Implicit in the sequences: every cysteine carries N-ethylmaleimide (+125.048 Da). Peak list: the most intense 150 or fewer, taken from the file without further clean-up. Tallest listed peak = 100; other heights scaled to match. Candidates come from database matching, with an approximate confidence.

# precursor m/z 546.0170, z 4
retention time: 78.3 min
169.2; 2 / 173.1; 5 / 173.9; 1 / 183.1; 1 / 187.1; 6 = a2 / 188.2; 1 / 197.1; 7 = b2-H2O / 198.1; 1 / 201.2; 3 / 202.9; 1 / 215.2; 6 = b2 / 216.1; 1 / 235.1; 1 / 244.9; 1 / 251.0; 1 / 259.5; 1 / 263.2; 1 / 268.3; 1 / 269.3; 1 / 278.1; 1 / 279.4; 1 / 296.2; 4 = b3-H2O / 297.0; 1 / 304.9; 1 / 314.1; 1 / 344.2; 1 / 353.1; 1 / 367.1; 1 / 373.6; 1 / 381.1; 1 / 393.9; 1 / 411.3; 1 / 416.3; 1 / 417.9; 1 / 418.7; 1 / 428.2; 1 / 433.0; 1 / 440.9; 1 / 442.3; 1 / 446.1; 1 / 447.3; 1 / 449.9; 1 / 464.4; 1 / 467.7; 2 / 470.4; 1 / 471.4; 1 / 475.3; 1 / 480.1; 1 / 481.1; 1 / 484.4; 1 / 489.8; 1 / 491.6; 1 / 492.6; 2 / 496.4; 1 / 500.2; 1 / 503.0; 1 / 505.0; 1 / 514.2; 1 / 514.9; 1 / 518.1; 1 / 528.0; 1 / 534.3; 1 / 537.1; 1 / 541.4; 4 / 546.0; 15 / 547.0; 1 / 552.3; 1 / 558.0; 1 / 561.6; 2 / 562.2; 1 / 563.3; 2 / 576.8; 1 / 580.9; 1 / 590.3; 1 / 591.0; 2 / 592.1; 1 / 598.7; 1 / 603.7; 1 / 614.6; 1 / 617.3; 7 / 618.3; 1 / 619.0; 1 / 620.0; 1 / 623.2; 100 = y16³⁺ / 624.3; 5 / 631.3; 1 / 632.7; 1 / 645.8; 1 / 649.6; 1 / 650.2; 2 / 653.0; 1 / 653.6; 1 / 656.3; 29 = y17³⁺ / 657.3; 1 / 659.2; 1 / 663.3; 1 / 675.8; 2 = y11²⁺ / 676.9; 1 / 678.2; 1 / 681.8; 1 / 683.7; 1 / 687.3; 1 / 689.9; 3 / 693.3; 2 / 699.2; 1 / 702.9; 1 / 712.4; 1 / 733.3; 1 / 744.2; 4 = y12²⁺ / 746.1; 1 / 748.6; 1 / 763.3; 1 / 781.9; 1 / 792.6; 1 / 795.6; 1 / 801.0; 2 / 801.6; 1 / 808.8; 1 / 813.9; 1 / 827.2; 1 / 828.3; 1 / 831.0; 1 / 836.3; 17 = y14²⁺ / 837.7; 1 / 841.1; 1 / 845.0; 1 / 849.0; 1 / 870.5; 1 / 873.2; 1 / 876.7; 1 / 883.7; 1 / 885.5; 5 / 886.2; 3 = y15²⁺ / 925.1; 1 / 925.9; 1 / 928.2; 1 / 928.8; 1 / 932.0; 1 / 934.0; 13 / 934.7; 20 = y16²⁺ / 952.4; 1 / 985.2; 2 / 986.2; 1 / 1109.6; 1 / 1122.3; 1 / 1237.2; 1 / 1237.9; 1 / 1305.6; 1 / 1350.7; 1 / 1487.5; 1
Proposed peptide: ITVPVALHLDHGSYDGCMK
Match confidence: 0.99
Molecular formula: C96H149N25O29S2; Calculated mass: 2180.0394 Da; Precursor error: -0.3 ppm; Intensity explained: 59%

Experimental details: The proteins underwent trypsin digestion. Tandem mass spectra were obtained on Orbitrap Fusion Lumos by means of HCD fragmentation. Fragment m/z values are accurate only to about 0.5.